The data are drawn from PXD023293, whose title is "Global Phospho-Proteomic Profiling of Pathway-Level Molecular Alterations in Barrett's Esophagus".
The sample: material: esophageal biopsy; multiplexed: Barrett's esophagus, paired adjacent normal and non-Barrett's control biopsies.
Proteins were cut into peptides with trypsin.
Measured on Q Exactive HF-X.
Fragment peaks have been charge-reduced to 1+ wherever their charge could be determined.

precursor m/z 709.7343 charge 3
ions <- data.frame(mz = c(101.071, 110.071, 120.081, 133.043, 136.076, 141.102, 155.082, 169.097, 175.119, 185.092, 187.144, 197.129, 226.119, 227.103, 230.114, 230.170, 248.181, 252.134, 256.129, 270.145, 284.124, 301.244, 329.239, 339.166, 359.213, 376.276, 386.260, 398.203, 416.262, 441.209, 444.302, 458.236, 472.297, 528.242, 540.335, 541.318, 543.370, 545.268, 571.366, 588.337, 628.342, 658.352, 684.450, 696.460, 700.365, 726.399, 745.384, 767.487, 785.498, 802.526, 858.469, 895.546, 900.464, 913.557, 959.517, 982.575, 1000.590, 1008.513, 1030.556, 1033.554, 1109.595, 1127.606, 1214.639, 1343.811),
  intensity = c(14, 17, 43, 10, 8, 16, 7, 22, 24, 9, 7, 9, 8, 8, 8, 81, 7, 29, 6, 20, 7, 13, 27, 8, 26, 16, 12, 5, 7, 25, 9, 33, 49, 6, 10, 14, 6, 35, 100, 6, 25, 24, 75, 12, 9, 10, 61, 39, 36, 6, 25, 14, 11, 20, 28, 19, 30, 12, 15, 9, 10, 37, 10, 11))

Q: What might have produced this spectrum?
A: (tmt)-EIVLTQSPATLSLSPGER, almost certain, 99%

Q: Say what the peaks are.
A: {"b3": 571.366, "whole tag": 230.170, "b4": 684.450, "y7": 745.384, "b2": 472.297, "b5-H2O": 767.487, "y11": 1127.606, "b5": 785.498, "y5": 545.268, "y4": 458.236, "b7": 1000.590, "int PAT-H2O": 252.134, "y9": 959.517, "b1": 359.213, "y8": 858.469, "y4-NH3": 441.209, "y1": 175.119, "y6": 658.352, "int PA": 169.097, "b6": 913.557, "int PAT": 270.145, "b7-H2O": 982.575, "int PA-CO": 141.102, "y10": 1030.556, "immonium Q": 101.071, "b6-H2O": 895.546, "y11-H2O": 1109.595, "y12": 1214.639, "int SP": 185.092, "a2": 444.302, "int TQ": 230.114, "int PGE": 284.124, "int PG": 155.082, "a3": 543.370, "y5-NH3": 528.242, "int SPA": 256.129}